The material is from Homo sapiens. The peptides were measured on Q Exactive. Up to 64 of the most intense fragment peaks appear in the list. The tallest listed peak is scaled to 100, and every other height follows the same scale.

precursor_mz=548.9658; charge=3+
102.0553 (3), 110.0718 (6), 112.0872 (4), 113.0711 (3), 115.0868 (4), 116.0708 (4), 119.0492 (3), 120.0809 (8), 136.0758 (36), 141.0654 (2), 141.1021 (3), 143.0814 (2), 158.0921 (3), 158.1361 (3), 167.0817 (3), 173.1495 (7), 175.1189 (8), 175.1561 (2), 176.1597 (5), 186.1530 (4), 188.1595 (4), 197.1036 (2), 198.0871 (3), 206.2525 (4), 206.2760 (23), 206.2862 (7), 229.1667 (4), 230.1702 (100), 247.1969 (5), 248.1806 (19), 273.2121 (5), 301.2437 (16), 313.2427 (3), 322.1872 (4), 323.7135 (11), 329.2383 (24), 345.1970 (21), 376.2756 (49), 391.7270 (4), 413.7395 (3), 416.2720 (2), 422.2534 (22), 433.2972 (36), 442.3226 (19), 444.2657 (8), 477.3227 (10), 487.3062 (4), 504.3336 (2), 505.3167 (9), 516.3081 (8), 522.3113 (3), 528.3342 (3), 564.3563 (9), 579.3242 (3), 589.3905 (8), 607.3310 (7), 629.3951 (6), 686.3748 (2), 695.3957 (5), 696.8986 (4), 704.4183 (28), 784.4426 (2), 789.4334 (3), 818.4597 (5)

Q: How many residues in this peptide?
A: Residue count: 10.

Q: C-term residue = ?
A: It is lysine (K).

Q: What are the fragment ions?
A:
mz,ion
376.2756,y1
433.2972,y2
323.7135,y4++
329.2383,b1
442.3226,b2
589.3905,b3
704.4183,b4
818.4597,b5
416.2720,y2-NH3
629.3951,y4-NH3
422.2534,y6-H3PO4++
301.2437,a1
516.3081,precursor-H3PO4+++
112.0872,immonium R-NH3
120.0809,immonium F
230.1702,intact tag

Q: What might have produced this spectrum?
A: [+229.1629]-VLFDNT[+79.9663]GRGK[+229.1629] 0.99

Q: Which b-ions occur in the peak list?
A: b1, b2, b3, b4 and b5.